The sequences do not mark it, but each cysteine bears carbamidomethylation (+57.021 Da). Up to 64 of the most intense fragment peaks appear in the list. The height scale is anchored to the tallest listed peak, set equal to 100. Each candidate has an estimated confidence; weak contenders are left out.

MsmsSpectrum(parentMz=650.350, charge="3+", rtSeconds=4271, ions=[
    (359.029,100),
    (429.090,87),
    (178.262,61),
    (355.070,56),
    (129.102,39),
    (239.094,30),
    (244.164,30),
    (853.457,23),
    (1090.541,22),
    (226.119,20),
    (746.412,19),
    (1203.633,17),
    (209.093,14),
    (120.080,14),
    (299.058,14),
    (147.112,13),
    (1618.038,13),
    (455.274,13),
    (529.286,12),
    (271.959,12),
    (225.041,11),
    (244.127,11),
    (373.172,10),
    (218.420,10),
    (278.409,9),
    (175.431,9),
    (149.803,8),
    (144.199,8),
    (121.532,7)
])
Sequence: DKEFLILMDKINENVK
Certainty: 90%
PTMs: none
Bond coverage: 5 of 15
Protein's organism: Mus musculus
Precursor neutral mass: 1948.028 Da
Peak annotations:
y(1): 147.11
y(9): 1090.54
y(10): 1203.63
y(14)(2+): 853.46
b(2): 244.13
b(3): 373.17
b(6): 746.41
y(1)-H2O: 129.10
b(2)-H2O: 226.12
F immonium: 120.08

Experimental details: Organism(s): Mus musculus. Experimental condition: material: liver; time: adult; extract: 80S ribosome (monosome) proteins. Proteolytic enzyme: trypsin. Acquisition: HCD on Orbitrap Fusion Lumos.